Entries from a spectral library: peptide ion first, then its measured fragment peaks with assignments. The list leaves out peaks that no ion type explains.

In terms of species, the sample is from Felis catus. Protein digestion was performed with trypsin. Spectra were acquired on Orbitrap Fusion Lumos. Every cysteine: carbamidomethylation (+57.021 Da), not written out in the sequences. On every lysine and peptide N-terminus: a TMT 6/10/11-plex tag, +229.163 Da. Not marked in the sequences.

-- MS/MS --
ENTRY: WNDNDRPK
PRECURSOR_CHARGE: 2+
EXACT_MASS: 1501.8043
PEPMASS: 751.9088
(230.169, 100) "whole tag"
(376.274, 24) "y1"
(416.249, 27) "b1"
(473.328, 71) "y2"
(612.401, 30) "y3-NH3"
(629.429, 64) "y3"
(645.317, 44) "b3"
(841.466, 23) "y5-NH3"
(858.496, 19) "y5"
(874.387, 51) "b5"
How sure: 99%

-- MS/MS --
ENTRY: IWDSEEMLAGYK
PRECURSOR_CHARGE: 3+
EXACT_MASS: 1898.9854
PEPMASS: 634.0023
(102.055, 12) "immonium E"
(104.053, 13) "immonium M"
(136.075, 10) "immonium Y"
(159.092, 10) "immonium W"
(230.170, 51) "whole tag"
(343.255, 11) "b1"
(376.276, 85) "y1"
(539.340, 17) "y2"
(596.361, 75) "y3"
(644.361, 19) "b3"
(667.397, 53) "y4"
(731.393, 12) "b4"
(780.482, 6) "y5"
(860.435, 30) "b5"
(961.482, 16) "a6"
(971.459, 6) "b6-H2O"
(989.477, 100) "b6"
(1120.518, 49) "b7"
How sure: 99%